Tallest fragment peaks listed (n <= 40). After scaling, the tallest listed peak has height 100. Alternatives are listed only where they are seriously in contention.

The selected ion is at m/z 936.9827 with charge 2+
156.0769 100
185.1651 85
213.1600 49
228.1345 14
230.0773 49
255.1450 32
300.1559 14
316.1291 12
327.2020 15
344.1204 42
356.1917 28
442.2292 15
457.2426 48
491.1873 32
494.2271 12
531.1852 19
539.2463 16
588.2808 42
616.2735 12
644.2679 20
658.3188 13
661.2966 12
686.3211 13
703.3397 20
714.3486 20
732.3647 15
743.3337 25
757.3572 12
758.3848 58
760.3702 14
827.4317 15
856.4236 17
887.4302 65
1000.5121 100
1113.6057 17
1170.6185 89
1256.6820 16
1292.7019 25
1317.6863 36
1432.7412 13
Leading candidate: VINDNFGIIEGLMTTVH
Conf.: high, 99%
Elemental formula: C83H133N21O26S | Precursor mass error: +3.0 ppm | Explained intensity: 84% | Cleavages seen: 14 of 16 | Order taken from the database: V1-I2, G11-L12
Assigned peaks: y1+ 156.0769, a2+ 185.1651, b2+ 213.1600, internal IN 228.1345, internal ND 230.0773, y2+ 255.1450, internal IEG 300.1559, b3+ 327.2020, internal NDN 344.1204, y3+ 356.1917, b4+ 442.2292, y4+ 457.2426, internal NDNF 491.1873, b5-NH3+ 539.2463, y5+ 588.2808, b6-NH3+ 686.3211, b6+ 703.3397, a7+ 732.3647, b7-NH3+ 743.3337, y7+ 758.3848, b7+ 760.3702, b8-NH3+ 856.4236, y8+ 887.4302, y9+ 1000.5121, y10+ 1113.6057, y11+ 1170.6185, y12+ 1317.6863

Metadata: The peptides result from digestion with trypsin. The peptide ions were fragmented by HCD.